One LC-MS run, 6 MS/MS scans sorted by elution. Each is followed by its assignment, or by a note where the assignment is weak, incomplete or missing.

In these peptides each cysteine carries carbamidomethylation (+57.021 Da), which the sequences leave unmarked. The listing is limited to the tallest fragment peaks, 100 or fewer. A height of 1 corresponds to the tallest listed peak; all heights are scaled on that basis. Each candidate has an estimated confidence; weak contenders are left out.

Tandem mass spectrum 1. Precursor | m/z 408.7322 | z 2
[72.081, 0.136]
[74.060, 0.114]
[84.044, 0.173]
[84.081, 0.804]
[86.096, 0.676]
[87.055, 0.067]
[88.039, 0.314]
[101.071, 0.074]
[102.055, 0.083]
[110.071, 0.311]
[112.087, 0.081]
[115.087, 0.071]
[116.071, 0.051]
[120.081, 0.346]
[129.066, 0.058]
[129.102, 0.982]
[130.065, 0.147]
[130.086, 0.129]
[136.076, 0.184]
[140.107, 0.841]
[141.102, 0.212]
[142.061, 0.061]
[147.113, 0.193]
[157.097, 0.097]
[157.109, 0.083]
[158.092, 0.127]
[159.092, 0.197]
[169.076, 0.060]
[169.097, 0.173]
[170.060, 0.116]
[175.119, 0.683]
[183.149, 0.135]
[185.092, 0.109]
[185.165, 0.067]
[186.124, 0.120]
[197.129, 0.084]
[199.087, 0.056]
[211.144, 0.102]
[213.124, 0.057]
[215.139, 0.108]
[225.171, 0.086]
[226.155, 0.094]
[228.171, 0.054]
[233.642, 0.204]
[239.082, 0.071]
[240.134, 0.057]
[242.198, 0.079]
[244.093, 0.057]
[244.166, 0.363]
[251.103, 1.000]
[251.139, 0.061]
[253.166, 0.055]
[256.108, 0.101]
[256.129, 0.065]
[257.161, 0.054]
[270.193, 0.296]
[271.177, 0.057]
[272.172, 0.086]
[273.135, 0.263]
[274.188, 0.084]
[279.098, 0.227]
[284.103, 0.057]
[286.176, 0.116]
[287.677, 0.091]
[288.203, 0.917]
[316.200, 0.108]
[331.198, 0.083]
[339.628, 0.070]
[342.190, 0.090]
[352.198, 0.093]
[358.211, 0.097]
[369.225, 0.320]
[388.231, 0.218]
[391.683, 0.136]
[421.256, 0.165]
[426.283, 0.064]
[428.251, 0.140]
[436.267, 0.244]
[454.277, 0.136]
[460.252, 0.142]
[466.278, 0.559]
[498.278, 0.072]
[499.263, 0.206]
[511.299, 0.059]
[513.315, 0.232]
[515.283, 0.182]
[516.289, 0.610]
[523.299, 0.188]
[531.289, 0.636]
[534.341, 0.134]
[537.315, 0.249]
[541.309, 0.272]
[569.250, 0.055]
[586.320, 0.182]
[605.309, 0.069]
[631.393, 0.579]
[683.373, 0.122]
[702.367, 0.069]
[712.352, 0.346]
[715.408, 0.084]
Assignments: 74.060 (a1), 86.096 (imm L/I), 88.039 (imm D), 112.087 (imm R-17), 157.109 (y1-18), 158.092 (y1-17), 175.119 (y1), 256.129 (b5-18(2+)), 270.193 (y2-18), 271.177 (y2-17), 286.176 (b2), 288.203 (y2), 358.211 (y6(2+)), 460.252 (y4), 531.289 (y5), 715.408 (y6)
Suggested sequence: TK[Propionyl]AGDLR (90%)
Organism: Homo sapiens

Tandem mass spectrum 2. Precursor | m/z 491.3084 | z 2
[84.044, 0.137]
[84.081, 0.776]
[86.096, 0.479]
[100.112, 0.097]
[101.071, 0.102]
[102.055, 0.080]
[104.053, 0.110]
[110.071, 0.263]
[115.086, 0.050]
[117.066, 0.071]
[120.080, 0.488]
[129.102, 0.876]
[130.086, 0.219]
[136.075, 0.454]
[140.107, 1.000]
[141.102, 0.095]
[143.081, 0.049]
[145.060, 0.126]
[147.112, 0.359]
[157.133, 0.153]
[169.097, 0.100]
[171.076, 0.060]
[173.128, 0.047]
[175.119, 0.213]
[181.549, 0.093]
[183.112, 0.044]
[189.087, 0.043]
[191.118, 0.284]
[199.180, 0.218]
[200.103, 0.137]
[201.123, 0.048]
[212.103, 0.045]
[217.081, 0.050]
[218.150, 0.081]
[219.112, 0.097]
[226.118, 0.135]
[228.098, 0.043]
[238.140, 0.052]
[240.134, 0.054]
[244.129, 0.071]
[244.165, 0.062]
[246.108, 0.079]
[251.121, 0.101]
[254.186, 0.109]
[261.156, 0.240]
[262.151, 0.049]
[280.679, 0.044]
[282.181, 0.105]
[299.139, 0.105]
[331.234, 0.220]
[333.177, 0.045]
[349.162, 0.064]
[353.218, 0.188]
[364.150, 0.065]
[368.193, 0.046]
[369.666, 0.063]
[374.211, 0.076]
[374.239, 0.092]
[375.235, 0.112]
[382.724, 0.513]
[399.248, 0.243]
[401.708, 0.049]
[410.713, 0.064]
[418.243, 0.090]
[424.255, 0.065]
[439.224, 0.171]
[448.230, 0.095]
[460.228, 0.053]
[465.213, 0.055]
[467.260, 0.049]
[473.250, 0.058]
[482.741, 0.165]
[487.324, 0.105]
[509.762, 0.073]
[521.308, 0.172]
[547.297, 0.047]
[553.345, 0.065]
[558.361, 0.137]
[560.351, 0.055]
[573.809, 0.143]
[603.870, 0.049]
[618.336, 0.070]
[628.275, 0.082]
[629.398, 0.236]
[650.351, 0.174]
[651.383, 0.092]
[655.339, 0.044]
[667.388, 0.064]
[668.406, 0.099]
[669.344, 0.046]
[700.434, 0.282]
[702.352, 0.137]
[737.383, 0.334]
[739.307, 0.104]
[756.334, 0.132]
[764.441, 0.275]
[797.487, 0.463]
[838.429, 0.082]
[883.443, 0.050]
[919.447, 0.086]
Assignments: 84.081 (imm K-17), 129.102 (y1-18), 130.086 (y1-17), 147.112 (y1), 157.133 (a1), 200.103 (int. AAG), 240.134 (int. PAA), 244.165 (y4(2+)), 254.186 (a2), 282.181 (b2), 331.234 (y2), 353.218 (b3), 368.193 (int. PAAAG), 399.248 (y8(2+)), 424.255 (b4), 467.260 (int. PAAAGV), 487.324 (y4), 558.361 (y5), 629.398 (y6), 651.383 (b7), 700.434 (y7), 797.487 (y8)
Suggested sequence: K[Propionyl]PAAAGVK[Propionyl]K (80%); else [Propionyl]-KPAAAGVK[Propionyl]K (10%)
The peaks do not settle the modification site.
Organism: Homo sapiens

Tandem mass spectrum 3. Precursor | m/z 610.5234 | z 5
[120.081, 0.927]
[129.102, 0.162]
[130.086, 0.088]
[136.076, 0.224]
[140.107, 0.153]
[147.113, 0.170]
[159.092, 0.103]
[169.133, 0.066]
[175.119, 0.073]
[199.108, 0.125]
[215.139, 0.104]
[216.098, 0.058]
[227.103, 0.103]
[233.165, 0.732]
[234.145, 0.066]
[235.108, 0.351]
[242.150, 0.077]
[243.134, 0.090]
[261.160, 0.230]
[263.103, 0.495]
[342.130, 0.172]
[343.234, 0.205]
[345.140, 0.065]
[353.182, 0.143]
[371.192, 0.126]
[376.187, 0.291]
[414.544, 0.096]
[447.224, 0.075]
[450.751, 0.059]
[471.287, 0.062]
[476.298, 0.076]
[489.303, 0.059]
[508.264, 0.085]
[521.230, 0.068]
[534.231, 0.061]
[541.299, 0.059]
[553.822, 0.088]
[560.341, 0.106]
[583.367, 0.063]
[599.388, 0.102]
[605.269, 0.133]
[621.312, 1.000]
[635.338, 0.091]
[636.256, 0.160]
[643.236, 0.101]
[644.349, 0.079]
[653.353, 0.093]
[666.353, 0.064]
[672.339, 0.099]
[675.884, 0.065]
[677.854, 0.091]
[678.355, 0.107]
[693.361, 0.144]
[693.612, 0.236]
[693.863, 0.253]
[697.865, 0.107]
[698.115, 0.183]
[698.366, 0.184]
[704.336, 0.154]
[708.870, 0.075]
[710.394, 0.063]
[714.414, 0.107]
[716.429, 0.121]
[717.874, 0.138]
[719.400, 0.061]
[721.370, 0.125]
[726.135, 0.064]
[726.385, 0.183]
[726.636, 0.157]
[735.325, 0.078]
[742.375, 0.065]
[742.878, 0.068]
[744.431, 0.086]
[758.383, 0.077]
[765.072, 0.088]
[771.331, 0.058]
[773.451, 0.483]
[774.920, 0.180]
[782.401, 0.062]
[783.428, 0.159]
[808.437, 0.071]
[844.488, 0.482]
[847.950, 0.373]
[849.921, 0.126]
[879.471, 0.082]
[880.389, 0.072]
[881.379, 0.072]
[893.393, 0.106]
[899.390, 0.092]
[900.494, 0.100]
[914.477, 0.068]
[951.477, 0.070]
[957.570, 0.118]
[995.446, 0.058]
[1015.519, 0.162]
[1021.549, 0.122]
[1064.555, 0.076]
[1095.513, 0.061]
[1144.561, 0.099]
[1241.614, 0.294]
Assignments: 120.081 (imm F), 129.102 (y1-18), 130.086 (y1-17), 147.113 (y1), 159.092 (imm W), 199.108 (int. PE-28), 215.139 (int. LE-28), 216.098 (int. SQ), 227.103 (int. PE), 233.165 (a2), 242.150 (int. GK[Propionyl]), 243.134 (int. LE), 261.160 (b2), 342.130 (int. PED), 343.234 (y3), 345.140 (int. SQE), 353.182 (int. EGK[Propionyl]-18), 371.192 (int. EGK[Propionyl]), 414.544 (y10(3+)), 447.224 (b4), 450.751 (y7(2+)), 476.298 (int. IKPH), 508.264 (y8(2+)), 553.822 (b9(2+)), 599.388 (y5), 621.312 (y10(2+)), 643.236 (int. PEDWD), 675.884 (b11(2+)), 677.854 (y11(2+)), 678.355 (y11(2+) isotope), 710.394 (b12-18(2+)), 714.414 (y6), 716.429 (a6), 719.400 (b12(2+)), 742.375 (y12(2+)), 742.878 (y12(2+) isotope), 744.431 (b6), 771.331 (int. PEDWDK), 774.920 (b13-17(2+)), 783.428 (b13(2+)), 847.950 (b14(2+)), 849.921 (y14(2+)), 900.494 (y7), 1015.519 (y8), 1144.561 (y9), 1241.614 (y10)
Suggested sequence: FLEGK[Propionyl]IKPHLMSQELPEDWDKQPVK (80%); else FLEGKIK[Propionyl]PHLMSQELPEDWDKQPVK (10%); else something unlisted (10%)
The peaks do not settle the modification site.
Organism: Homo sapiens

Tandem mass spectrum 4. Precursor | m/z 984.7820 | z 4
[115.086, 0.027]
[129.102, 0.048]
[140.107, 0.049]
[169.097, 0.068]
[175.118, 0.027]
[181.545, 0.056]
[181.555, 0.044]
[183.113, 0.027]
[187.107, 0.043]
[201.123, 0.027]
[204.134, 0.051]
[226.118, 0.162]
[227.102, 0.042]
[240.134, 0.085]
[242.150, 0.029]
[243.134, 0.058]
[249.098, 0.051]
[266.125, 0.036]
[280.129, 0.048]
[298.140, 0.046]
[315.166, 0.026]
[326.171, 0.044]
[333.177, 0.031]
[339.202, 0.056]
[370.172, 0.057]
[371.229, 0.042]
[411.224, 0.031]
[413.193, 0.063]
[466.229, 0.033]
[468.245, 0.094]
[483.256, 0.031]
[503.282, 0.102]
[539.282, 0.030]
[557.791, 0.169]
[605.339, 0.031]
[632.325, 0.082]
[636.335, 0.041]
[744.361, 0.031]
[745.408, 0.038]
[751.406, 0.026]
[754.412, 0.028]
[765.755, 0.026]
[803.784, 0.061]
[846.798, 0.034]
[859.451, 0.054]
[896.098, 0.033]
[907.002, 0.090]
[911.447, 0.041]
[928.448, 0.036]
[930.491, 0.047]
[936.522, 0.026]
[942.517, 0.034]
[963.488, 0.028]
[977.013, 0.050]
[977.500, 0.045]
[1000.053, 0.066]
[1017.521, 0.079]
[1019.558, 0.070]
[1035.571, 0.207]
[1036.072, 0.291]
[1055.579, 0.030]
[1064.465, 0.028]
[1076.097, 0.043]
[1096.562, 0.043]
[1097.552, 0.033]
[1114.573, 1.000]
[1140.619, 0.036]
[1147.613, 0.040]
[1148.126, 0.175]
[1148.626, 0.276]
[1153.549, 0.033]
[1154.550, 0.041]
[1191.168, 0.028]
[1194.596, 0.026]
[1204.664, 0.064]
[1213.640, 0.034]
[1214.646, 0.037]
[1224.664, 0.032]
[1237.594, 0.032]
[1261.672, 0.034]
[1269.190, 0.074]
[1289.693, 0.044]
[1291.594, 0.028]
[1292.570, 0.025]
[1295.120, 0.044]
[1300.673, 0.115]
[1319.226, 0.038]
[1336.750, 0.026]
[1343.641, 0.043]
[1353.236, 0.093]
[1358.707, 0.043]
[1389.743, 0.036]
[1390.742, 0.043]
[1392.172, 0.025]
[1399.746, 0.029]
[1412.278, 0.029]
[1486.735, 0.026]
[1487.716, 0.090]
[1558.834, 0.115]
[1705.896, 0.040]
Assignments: 129.102 (y1-18), 169.097 (b2-18), 187.107 (b2), 204.134 (y2), 226.118 (int. PQ), 227.102 (int. PE), 240.134 (b3-18), 242.150 (int. K[Propionyl]G), 243.134 (int. LE), 280.129 (int. APE-18), 298.140 (int. APE), 315.166 (y3-18), 326.171 (int. PEV), 333.177 (y3), 339.202 (int. PQL), 370.172 (int. PSAN), 466.229 (b5-18), 468.245 (int. PQLE), 483.256 (int. PSANI), 503.282 (y5), 557.791 (y11(2+)), 632.325 (y6), 745.408 (y7), 765.755 (b23(3+)), 859.451 (y8), 930.491 (y9), 963.488 (b10), 1000.053 (b20(2+)), 1017.521 (y10), 1035.571 (b21(2+)), 1036.072 (b21(2+) isotope), 1096.562 (y11-18), 1097.552 (y11-17), 1114.573 (y11), 1147.613 (b11), 1148.126 (b23(2+)), 1148.626 (b23(2+) isotope), 1204.664 (b24(2+)), 1213.640 (y12), 1214.646 (y12 isotope), 1269.190 (b25(2+)), 1300.673 (y13), 1353.236 (b27-18(2+)), 1389.743 (b14), 1390.742 (b14 isotope), 1399.746 (y14)
Suggested sequence: VSAPEVSVGHK[Propionyl]GGKPGLTIQAPQLEVSVPSANIEGLEGK (70%); else VSAPEVSVGHKGGK[Propionyl]PGLTIQAPQLEVSVPSANIEGLEGK (15%); else something unlisted (15%)
The peaks do not settle the modification site.
Organism: Homo sapiens

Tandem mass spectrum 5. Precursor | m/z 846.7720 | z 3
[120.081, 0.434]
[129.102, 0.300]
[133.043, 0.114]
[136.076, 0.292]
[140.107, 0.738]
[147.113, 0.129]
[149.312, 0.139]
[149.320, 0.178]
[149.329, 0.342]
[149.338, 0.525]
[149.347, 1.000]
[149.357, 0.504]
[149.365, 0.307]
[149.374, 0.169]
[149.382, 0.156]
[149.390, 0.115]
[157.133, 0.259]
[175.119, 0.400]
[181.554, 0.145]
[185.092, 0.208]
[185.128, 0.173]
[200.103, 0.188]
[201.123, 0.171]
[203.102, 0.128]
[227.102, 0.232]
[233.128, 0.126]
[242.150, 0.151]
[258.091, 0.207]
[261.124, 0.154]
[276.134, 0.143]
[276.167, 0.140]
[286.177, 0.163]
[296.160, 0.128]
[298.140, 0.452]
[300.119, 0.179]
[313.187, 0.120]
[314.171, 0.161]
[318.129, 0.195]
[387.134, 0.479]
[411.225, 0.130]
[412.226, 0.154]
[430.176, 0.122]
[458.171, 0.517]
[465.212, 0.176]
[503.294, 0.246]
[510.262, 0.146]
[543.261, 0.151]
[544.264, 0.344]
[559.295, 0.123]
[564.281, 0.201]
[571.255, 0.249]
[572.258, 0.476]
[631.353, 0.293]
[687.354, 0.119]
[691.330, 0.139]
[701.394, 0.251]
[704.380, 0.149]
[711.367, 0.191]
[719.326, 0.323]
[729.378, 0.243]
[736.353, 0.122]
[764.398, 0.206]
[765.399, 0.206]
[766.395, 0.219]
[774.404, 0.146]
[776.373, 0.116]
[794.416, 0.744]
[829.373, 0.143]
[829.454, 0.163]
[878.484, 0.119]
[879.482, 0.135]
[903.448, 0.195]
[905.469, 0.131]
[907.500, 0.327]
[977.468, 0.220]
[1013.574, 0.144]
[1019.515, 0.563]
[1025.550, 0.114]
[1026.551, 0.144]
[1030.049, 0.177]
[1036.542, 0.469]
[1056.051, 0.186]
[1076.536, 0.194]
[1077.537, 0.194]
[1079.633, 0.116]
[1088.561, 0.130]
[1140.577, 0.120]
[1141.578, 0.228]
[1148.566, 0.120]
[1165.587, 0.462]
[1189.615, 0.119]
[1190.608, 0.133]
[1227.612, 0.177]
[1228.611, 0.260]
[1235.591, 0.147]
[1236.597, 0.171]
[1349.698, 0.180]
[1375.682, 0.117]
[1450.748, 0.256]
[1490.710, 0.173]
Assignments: 136.076 (imm Y), 157.133 (a2), 175.119 (y1), 185.128 (b2), 276.167 (y2), 503.294 (y4), 510.262 (y8-17(2+)), 544.264 (int. TK[Propionyl]EE), 631.353 (y5), 711.367 (b7-18), 729.378 (b7), 774.404 (int. PYVTK[Propionyl]E), 794.416 (y6), 905.469 (y14(2+)), 907.500 (y7), 1019.515 (y8-17), 1036.542 (y8), 1088.561 (b10), 1148.566 (y9-17), 1165.587 (y9), 1189.615 (b11), 1190.608 (b11 isotope), 1349.698 (y10), 1450.748 (y11)
Suggested sequence: ALSSEGK[Propionyl]PYVTK[Propionyl]EELYQNLTR (90%)
Organism: Homo sapiens

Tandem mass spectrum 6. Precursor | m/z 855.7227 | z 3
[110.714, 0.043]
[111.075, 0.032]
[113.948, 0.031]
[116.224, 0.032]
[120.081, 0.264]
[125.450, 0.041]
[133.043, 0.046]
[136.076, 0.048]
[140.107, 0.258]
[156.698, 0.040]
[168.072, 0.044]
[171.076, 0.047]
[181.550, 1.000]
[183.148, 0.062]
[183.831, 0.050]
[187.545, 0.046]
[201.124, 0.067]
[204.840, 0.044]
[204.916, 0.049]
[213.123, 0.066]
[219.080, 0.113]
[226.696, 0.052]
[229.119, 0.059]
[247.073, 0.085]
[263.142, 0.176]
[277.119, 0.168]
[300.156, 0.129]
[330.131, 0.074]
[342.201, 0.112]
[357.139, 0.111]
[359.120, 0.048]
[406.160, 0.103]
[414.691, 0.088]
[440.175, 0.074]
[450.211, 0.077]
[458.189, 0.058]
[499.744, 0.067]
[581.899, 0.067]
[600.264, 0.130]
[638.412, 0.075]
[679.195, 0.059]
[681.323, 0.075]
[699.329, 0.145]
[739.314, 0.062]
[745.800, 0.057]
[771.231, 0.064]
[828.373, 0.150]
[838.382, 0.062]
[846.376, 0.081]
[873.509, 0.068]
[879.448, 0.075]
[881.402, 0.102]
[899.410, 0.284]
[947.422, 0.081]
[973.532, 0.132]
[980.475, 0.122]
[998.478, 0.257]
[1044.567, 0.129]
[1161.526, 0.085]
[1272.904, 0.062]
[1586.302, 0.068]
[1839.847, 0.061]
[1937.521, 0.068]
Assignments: 120.081 (imm F), 263.142 (y2), 300.156 (b2), 330.131 (int. DVD), 342.201 (int. DLL), 357.139 (int. PSGD), 359.120 (int. EGGD), 406.160 (int. FEE), 414.691 (b8(2+)), 450.211 (b9(2+)), 458.189 (int. PSGDT), 499.744 (b10(2+)), 828.373 (b8), 881.402 (b9-18), 899.410 (b9), 980.475 (b10-18), 998.478 (b10)
Suggested sequence: DK[Propionyl]PSGDTAAVFEEGGDVDDLLDMI (40%); else something unlisted (60%)

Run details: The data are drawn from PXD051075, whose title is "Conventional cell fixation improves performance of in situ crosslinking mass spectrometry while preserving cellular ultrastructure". Organisms in this study: Escherichia coli and Homo sapiens. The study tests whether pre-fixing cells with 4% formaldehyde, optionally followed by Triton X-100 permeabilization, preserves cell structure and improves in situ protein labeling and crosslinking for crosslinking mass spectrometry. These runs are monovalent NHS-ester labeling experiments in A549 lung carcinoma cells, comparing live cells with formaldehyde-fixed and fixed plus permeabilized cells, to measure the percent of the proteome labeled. Conditions of this sample: strain: A549; material: cells; treatment: no fixation; dose: 1 mM labeling reagent; time: 30 min labeling; medium: Ham's F-12K with 10% FBS. Digested with trypsin. Spectra were recorded on Orbitrap Eclipse using HCD fragmentation.